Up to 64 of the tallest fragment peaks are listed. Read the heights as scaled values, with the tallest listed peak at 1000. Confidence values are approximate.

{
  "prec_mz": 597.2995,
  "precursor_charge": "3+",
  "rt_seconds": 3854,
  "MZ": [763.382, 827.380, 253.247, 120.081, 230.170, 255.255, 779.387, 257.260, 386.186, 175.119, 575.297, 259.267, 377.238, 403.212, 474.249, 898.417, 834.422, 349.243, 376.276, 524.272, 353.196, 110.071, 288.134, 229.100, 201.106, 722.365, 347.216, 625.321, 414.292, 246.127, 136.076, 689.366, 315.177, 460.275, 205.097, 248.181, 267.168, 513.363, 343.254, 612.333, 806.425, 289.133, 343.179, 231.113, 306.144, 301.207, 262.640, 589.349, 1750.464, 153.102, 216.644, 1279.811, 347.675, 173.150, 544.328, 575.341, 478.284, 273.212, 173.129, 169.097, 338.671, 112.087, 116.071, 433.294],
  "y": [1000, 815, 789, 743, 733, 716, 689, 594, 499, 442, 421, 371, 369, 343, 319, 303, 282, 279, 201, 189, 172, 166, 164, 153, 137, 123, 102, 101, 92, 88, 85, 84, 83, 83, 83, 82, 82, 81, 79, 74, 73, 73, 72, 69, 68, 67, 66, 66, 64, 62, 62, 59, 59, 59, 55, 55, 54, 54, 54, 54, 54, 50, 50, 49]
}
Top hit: [+229.1629]-FM[+15.9949]TSDALGFTAPMR
P(correct): 99%
Monoisotopic mass: 1788.8742 Da; Precursor error: +1.4 ppm; Explained intensity: 62%; Backbone bonds with an ion: 11 of 13; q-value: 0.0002
Peak identities:
Imm-R-NH3 112.087
Imm-F 120.081
internal AP 169.097
y(1)+ 175.119
internal PM-CO 201.106
internal GF 205.097
internal PM 229.100
whole tag 230.170
internal GFT-H2O 288.134
y(2)-NH3+ 289.133
internal GFT 306.144
a(1)+ 349.243
b(1)+ 377.238
y(3)-NH3+ 386.186
y(3)+ 403.212
b(2)-CH4SO+ 460.275
y(4)+ 474.249
b(2)+ 524.272
y(5)+ 575.297
b(3)+ 625.321
y(6)+ 722.365
b(5)-CH4SO+ 763.382
y(7)+ 779.387
b(5)+ 827.380
b(6)-CH4SO+ 834.422
b(6)+ 898.417

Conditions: Species: Lathyrus oleraceus subsp. oleraceus. Proteolytic enzyme: trypsin. These spectra were measured on Q Exactive.